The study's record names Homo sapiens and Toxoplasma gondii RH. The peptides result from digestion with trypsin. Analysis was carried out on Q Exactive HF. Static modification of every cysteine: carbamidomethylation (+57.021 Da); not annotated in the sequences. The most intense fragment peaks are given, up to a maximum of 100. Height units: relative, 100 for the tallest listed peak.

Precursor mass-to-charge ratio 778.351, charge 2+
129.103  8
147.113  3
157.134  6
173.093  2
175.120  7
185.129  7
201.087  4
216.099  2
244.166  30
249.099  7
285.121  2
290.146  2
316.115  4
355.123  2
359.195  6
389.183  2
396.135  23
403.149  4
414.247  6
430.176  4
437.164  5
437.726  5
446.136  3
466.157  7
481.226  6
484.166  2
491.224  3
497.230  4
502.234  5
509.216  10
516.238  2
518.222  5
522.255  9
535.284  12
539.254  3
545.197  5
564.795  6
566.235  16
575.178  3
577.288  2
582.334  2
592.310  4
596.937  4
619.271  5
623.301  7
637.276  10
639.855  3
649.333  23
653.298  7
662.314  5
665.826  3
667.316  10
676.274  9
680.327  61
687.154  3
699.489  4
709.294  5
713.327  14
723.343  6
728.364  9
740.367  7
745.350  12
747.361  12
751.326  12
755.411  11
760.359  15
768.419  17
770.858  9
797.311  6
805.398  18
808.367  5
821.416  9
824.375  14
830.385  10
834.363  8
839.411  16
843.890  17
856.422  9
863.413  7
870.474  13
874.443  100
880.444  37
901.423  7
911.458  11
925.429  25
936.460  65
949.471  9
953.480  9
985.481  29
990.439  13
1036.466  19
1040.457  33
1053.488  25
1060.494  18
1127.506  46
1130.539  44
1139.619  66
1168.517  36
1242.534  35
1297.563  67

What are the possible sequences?
#1 IAEDSCTVGTYDPK, 99%

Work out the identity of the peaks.
m/z 129.103: y1-H2O
m/z 147.113: y1
m/z 157.134: a2
m/z 185.129: b2
m/z 244.166: y2
m/z 316.115: int. AED
m/z 359.195: y3
m/z 403.149: int. AEDS
m/z 522.255: y4
m/z 623.301: y5
m/z 662.314: y6-H2O
m/z 680.327: y6
m/z 863.413: y8-NH3
m/z 880.444: y8
m/z 1127.506: y10
m/z 1242.534: y11

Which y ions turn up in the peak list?
y1, y2, y3, y4, y5, y6, y8, y10 and y11.

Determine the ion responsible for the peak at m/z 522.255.
For m/z 522.255, the assignment is y4: the last 4 residues (YDPK), charge 1+.

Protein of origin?
Putative zinc finger (C-x8-C-x5-C-x3-H)-2 (BN1205_060390, B9PVY8, Toxoplasma gondii), residues 98 to 111.

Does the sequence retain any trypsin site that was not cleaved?
No.